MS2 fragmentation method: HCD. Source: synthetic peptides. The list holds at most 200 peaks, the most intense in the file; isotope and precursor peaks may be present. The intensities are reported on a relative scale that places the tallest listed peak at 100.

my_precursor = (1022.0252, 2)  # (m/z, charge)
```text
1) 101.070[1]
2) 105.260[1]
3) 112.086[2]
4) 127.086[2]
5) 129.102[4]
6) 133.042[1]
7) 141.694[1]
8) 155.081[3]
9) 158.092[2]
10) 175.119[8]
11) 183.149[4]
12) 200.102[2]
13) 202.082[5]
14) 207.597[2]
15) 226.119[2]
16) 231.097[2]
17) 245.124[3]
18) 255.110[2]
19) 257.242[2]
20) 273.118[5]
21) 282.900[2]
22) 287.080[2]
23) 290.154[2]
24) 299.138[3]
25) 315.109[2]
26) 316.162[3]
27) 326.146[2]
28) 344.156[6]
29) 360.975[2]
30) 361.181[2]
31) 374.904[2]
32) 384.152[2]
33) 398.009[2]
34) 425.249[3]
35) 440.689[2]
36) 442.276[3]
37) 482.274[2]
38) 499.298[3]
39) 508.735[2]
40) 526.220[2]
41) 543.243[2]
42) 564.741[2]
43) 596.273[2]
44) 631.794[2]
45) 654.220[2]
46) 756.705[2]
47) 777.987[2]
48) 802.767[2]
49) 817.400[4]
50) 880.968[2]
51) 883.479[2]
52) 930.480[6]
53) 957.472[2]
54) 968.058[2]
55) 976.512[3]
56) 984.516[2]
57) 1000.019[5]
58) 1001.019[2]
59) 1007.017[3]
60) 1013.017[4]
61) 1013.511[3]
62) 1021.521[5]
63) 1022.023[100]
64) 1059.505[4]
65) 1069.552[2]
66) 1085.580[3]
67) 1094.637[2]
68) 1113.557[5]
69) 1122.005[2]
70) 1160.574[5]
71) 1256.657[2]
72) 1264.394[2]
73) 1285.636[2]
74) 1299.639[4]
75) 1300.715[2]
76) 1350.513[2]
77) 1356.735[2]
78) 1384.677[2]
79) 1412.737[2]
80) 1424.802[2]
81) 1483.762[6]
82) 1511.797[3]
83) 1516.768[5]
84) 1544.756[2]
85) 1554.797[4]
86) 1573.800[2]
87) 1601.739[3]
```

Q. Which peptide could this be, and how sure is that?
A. SGGAAQAALRTELSAC[Carbamidomethyl]GPLGR 99%

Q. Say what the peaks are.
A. 175.12 is y1, 442.28 is y4, 499.30 is y5, 817.40 is y8, 930.48 is y9, 1059.51 is y10, 1160.57 is y11, 202.08 is b3, 273.12 is b4, 344.16 is b5, 543.24 is b7, 883.48 is b10, 984.52 is b11, 1113.56 is b12, 1544.76 is b16, 1601.74 is b17, 158.09 is y1-NH3, 425.25 is y4-NH3, 482.27 is y5-NH3, 1299.64 is y12-NH3, 1412.74 is y13-NH3, 1483.76 is y14-NH3, 1554.80 is y15-NH3, 255.11 is b4-H2O, 326.15 is b5-H2O, 526.22 is b7-NH3, 596.27 is b8-H2O, 245.12 is a4, 316.16 is a5, 1013.02 is p-H2O++, 1022.02 is p++, 127.09 is int GP-CO, 155.08 is int GP, 200.10 is int AQ, 231.10 is int TE, 315.11 is int C[Carbamidomethyl]GP, 101.07 is imm(Q), 112.09 is imm(R-NH3), 133.04 is imm(C(cam)), 1013.51 is p-H2O++ isotope

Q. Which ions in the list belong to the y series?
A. y1, y4, y5, y8, y9, y10 and y11.

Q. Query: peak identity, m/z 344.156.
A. You are looking at b5 at m/z 344.156, which corresponds to the first 5 residues (SGGAA), charge 1+.

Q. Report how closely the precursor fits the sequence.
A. The calculated m/z comes out at 1022.0236, for an error of +1.5 ppm.

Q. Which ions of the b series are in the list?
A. b3, b4, b5, b7, b10, b11, b12, b16 and b17.